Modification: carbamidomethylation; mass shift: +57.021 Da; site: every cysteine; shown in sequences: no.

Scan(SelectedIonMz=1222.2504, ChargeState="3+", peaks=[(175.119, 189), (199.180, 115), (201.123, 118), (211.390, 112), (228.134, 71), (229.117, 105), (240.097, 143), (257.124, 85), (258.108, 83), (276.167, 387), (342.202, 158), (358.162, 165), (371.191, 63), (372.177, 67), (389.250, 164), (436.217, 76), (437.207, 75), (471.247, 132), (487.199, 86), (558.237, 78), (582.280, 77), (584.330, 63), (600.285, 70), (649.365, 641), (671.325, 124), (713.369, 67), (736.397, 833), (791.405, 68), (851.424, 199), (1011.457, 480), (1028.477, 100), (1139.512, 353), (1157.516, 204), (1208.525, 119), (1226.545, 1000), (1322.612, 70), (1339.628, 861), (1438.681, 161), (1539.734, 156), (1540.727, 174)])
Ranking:
  IIDLEEAEDEIEDIQQEITVLSQCDSPYITR	0.98
Formula: C156H250N38O61S
Calculated mass: 3663.7349 Da
Error: -1.5 ppm
Intensity explained: 89%
Backbone bonds with an ion: 16 of 30
Neutral mass: 3663.729 Da
Fragment assignments: 1226.545 (y10) | 1339.628 (y11) | 736.397 (y6) | 649.365 (y5) | 1011.457 (y8) | 276.167 (y2) | 1139.512 (y9) | 1157.516 (b10) | 851.424 (y7) | 175.119 (y1) | 1540.727 (y13 13C) | 358.162 (int(DLE)) | 389.250 (y3) | 342.202 (b3) | 1539.734 (y13) | 240.097 (int(QE-H2O)) | 471.247 (int(IDLE)) | 1208.525 (y10-H2O) | 201.123 (int(TV)) | 199.180 (a2) | 229.117 (int(ID)) | 1028.477 (b9) | 487.199 (int(DLEE)) | 257.124 (int(QQ)) | 258.108 (int(QE)) | 1322.612 (y11-NH3) | 372.177 (int(LEE)) | 713.369 (b6) | 584.330 (b5) | 371.191 (int(QEI))

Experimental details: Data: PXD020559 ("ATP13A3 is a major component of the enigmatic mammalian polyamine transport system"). The sample was sourced from Cricetulus griseus. The study asks why mutant Chinese hamster ovary cells (CHO-MG) take up less polyamine and resist the polyamine synthesis inhibitor MGBG. Label-free membrane proteomics compared four biological replicates each of wild-type CHO and CHO-MG cells, alongside genome sequencing and knockdown or complementation of ATP13A3. Sample conditions: strain: CHO cells; material: cells; extract: membrane fraction. The protease used was trypsin. Spectra from Q Exactive HF. Multiply charged fragments may be listed at their singly charged m/z, since the data were charge-deconvoluted.